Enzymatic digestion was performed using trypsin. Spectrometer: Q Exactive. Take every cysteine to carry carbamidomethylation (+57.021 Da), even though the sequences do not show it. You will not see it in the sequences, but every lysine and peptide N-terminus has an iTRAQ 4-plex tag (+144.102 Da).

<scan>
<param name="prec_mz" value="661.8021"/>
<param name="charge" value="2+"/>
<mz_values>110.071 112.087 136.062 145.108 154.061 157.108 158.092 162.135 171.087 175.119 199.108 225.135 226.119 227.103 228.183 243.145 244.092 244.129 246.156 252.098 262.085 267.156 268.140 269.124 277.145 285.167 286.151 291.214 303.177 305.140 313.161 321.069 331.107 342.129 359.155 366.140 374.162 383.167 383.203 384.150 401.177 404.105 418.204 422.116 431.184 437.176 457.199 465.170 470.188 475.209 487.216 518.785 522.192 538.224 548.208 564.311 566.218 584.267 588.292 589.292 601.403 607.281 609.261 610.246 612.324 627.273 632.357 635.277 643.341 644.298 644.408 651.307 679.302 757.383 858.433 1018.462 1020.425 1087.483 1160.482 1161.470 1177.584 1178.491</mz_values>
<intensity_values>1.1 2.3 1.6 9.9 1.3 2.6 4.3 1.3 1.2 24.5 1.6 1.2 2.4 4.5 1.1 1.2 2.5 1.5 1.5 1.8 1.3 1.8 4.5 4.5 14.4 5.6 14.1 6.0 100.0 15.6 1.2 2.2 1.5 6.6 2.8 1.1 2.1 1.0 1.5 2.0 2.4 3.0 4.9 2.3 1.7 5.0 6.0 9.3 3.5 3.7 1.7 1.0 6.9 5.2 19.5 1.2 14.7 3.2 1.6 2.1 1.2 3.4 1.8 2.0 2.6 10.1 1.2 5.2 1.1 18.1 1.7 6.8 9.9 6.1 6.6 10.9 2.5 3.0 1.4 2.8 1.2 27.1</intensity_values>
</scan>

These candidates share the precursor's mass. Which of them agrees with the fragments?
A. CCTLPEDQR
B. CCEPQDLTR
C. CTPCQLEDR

Option A. Ion matches (b and y): 12 for A, 5 for B and 3 for C.

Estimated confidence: near certain, 99%
What each peak is: y2 (303.177) | y1 (175.119) | b3-H2O (548.208) | y5 (644.298) | b1 (305.140) | b3 (566.218) | a1 (277.145) | y2-NH3 (286.151) | y8 (1018.462) | y5-NH3 (627.273) | b4 (679.302) | tag ion (145.108) | b2 (465.170) | a4 (651.307) | PED internal (342.129) | y7 (858.433) | y6 (757.383) | y2-H2O (285.167) | a3 (538.224) | a2 (437.176) | y3 (418.204) | PE internal (227.103) | y1-NH3 (158.092) | PEDQ internal (470.188) | y1-H2O (157.108) | DQ internal (244.092) | b7 (1020.425) | y3-NH3 (401.177) | Imm-R-NH3 (112.087) | PE-CO internal (199.108) | CT internal (262.085)